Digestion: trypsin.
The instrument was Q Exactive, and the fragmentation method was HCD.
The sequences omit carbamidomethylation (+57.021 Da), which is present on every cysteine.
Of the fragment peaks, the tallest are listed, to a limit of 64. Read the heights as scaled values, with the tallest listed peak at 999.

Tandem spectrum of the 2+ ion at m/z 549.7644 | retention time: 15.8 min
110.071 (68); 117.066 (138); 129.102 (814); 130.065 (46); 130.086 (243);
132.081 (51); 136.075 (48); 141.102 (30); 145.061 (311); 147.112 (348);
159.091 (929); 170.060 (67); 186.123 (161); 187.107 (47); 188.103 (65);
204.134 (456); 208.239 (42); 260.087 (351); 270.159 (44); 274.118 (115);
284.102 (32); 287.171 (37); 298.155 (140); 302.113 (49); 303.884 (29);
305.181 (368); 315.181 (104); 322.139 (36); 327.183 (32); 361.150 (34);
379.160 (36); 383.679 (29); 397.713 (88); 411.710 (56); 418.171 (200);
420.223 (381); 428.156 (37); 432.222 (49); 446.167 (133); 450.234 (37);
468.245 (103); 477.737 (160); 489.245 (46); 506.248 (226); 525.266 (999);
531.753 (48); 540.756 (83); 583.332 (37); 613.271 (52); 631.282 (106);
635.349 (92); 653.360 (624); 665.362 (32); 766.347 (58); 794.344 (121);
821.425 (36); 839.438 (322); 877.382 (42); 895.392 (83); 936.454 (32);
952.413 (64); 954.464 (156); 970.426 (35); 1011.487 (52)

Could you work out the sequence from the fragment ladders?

Precursor at m/z 549.7644 and 2+, hence neutral mass 1097.514 Da.

The y ladder begins at 19.018 (water plus a proton) and is read from the C-terminus:
y1 147.112: +128.094 = K
y2 204.134: +57.022 = G
y3 305.181: +101.047 = T
y4 468.245: +163.064 = Y
y5 525.266: +57.021 = G
y6 653.360: +128.094 = K
y7 839.438: +186.078 = W
y8 954.464: +115.026 = D
y9 1011.487: +57.023 = G
Whole peptide (MH+) minus the last y ion: 87.03 = S

b ions read from the N-terminal end; the starting point is a proton (1.007):
b2 145.061: +144.054 = a gap (could be G + S, in either order)
b3 260.087: +115.026 = D
b4 446.167: +186.080 = W
b6 631.282: +185.115 = a gap (could be G + K, in either order)
b7 794.344: +163.062 = Y
b8 895.392: +101.048 = T
b9 952.413: +57.021 = G
Last b ion to whole peptide (MH+, less water): 128.10 = K

The match is the peptide SGDWKGYTGK. Its calculated mass is 1097.514 Da.

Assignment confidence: 0.99
Marked peaks: 117.066 is a(2), 129.102 is y(1)-H2O, 130.086 is y(1)-NH3, 136.075 is immonium Y, 145.061 is b(2), 147.112 is y(1), 159.091 is immonium W, 186.123 is y(2)-H2O, 187.107 is y(2)-NH3, 204.134 is y(2), 260.087 is b(3), 274.118 is int. DW-CO, 287.171 is y(3)-H2O, 302.113 is int. DW, 305.181 is y(3), 315.181 is int. WK, 322.139 is int. GYT, 327.183 is y(6)²⁺, 379.160 is int. GYTG, 411.710 is y(7)-NH3²⁺, 418.171 is a(4), 420.223 is y(7)²⁺, 428.156 is b(4)-H2O, 446.167 is b(4), 450.234 is y(4)-H2O, 468.245 is y(4), 477.737 is y(8)²⁺, 506.248 is y(9)²⁺, 525.266 is y(5), 540.756 is precursor-H2O²⁺, 613.271 is b(6)-H2O, 631.282 is b(6), 635.349 is y(6)-H2O, 653.360 is y(6), 766.347 is a(7), 794.344 is b(7), 821.425 is y(7)-H2O, 839.438 is y(7), 877.382 is b(8)-H2O, 895.392 is b(8), 936.454 is y(8)-H2O, 952.413 is b(9), 954.464 is y(8), 1011.487 is y(9)